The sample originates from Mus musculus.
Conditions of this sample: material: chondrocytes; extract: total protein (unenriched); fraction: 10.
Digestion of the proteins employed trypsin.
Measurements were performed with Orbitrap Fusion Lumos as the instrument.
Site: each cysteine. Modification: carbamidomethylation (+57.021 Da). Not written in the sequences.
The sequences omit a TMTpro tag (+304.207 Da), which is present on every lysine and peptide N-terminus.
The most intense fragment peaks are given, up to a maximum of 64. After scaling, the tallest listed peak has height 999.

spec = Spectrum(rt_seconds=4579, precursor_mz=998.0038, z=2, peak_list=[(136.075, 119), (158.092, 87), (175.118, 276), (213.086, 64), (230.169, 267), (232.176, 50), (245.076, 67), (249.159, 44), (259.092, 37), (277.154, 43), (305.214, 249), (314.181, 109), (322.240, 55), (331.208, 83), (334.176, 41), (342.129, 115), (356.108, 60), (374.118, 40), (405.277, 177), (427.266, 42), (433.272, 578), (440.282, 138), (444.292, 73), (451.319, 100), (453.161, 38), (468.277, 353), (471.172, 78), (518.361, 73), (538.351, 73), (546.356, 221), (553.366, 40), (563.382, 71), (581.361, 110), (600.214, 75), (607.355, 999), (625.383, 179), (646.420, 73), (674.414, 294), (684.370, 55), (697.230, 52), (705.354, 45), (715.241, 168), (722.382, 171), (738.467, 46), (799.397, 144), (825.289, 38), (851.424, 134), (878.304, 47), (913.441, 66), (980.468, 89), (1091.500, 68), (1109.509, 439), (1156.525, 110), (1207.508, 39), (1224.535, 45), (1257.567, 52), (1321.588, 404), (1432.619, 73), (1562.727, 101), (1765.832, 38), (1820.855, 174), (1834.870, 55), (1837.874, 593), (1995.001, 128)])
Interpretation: QLQPDEEEDYLGVR
ID confidence: 99%
Modifications: only the fixed ones
Elemental formula: C80[13C]7H136N20[15N]2O31
Error: +0.7 ppm
Intensity explained: 67%
Residues the ladder does not order: G12-V13
Labelled peaks:
  175.118 y_1
  331.208 y_3
  444.292 y_4
  607.355 y_5
  722.382 y_6
  851.424 y_7
  980.468 y_8
  1109.509 y_9
  1224.535 y_10
  1321.588 y_11
  1562.727 y_13
  433.272 b_1
  546.356 b_2
  674.414 b_3
  158.092 y_1-17
  314.181 y_3-17
  427.266 y_4-17
  705.354 y_6-17
  1091.500 y_9-18
  1207.508 y_10-17
  1432.619 y_12-17
  405.277 a_1
  518.361 a_2
  646.420 a_3
  1995.001 parent
  213.086 internal-PD
  245.076 internal-DE
  249.159 internal-YL-28
  259.092 internal-EE
  277.154 internal-YL
  334.176 internal-YLG
  342.129 internal-PDE
  356.108 internal-DEE-18
  374.118 internal-DEE
  471.172 internal-PDEE
  600.214 internal-PDEEE
  715.241 internal-PDEEED
  136.075 imm Y
  305.214 whole tag